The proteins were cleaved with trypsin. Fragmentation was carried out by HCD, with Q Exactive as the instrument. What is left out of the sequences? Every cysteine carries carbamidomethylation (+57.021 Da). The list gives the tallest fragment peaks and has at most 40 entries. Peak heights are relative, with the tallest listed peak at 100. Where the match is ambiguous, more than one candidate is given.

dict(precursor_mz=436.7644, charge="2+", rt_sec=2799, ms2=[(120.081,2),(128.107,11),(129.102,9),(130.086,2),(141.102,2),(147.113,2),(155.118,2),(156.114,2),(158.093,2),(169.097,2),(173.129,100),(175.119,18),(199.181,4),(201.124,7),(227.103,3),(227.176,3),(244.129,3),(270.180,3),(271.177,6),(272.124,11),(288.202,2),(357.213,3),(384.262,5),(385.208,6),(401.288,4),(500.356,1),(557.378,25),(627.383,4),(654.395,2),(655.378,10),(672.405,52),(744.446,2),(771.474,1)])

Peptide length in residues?
The peptide is 8 residues long.

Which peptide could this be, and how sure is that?
  TVDGVLIR, 0.99

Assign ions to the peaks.
158.09 = y1-17, 173.13 = a2, 175.12 = y1, 199.18 = LI-28 internal, 201.12 = b2, 227.18 = LI internal, 270.18 = GVL internal, 271.18 = y2-17, 272.12 = VDG internal, 288.20 = y2, 384.26 = y3-17, 385.21 = DGVL internal, 401.29 = y3, 500.36 = y4, 557.38 = y5, 654.40 = y6-18, 655.38 = y6-17, 672.41 = y6, 771.47 = y7